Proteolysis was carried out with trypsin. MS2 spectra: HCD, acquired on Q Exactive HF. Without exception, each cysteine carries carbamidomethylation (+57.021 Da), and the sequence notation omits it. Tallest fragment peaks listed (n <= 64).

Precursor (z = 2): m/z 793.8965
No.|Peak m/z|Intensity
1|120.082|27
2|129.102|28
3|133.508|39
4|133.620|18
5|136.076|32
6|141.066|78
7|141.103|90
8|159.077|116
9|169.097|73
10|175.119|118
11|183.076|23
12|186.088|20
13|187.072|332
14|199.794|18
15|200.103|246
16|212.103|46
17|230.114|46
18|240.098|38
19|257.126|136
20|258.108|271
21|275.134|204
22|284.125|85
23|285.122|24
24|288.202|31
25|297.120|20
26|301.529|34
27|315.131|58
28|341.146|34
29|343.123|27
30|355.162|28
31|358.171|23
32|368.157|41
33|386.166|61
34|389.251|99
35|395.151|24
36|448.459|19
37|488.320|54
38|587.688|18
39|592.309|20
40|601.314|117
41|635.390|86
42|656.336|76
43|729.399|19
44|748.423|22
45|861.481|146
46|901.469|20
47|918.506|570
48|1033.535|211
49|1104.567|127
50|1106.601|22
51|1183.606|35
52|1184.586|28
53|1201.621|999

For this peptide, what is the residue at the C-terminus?
The residue is arginine (R).

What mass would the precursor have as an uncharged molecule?
The m/z less the proton mass (1.00728), all multiplied by 2, is 1585.778 Da.

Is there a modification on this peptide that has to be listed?
No reportable modification.

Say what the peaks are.
175.119: y1 +R, 288.202: y2 +L, 389.251: y3 +T, 488.320: y4 +V, 635.390: y5 +F, 861.481: y7 +PE, 918.506: y8 +G, 1033.535: y9 +D, 1104.567: y10 +A, 1201.621: y11 +P, 601.314: y11²⁺, 187.072: b2 +AD, 258.108: b3 +A, 386.166: b4 +Q, 901.469: y8-NH3, 1183.606: y11-H2O, 1184.586: y11-NH3, 592.309: y11-H2O²⁺, 656.336: y12-H2O²⁺, 240.098: b3-H2O, 368.157: b4-H2O, 159.077: a2, 230.114: a3, 358.171: a4, 141.103: int PA-CO, 169.097: int PA, 200.103: int AQ, 284.125: int PAD, 315.131: int DAQ, 341.146: int PADG, 120.082: F immonium

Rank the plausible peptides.
ADAQPADGPEFVTLR, confident, 99%

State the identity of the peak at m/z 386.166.
For m/z 386.166, the assignment is b4: the first 4 residues (ADAQ), charge 1+.

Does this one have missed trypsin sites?
Zero missed sites.